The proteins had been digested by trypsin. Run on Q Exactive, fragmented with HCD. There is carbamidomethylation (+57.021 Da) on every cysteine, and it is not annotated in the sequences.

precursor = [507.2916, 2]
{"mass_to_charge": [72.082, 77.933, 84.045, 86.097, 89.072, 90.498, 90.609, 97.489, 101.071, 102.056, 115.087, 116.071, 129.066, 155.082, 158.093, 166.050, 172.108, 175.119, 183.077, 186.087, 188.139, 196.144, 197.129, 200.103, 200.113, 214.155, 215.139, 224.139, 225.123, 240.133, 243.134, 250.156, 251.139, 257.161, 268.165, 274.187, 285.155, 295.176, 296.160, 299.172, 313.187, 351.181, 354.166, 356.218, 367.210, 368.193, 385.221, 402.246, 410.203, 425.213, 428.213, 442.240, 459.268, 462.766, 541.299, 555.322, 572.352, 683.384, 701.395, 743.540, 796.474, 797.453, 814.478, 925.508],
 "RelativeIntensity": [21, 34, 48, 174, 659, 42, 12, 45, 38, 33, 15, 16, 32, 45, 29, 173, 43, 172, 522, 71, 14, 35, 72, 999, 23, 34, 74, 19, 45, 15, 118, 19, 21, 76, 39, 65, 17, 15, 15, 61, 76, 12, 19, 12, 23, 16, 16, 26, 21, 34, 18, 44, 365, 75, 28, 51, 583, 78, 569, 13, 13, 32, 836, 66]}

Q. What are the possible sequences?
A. AQLELGQVR
Confidence: 0.99

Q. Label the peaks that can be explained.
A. b2 = 200.103, y7 = 814.478, y5 = 572.352, y6 = 701.395, b2-17 = 183.077, y4 = 459.268, immonium L/I = 86.097, y1 = 175.119, int LE = 243.134, y6-18 = 683.384, y2-17 = 257.161, b3 = 313.187, y8-18^2 = 462.766, int LE-28 = 215.139, int GQ = 186.087, y8-17 = 925.508, y2 = 274.187, int LGQ = 299.172, immonium E-18 = 84.045, int LE-18 = 225.123, y4-17 = 442.240, a2 = 172.108, immonium Q = 101.071, immonium E = 102.056, y7-17 = 797.453, y1-17 = 158.093, y3 = 402.246, immonium V = 72.082, int ELGQ = 428.213, int GQV = 285.155, y3-17 = 385.221, b3-17 = 296.160, b3-18 = 295.176, y7-18 = 796.474, int LEL = 356.218

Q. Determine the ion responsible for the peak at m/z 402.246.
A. Peak m/z 402.246 -> y3: the last 3 residues (QVR), charge 1+.

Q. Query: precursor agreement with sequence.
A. Error in ppm: +2.1 (calculated m/z 507.2905).

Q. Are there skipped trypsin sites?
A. Zero.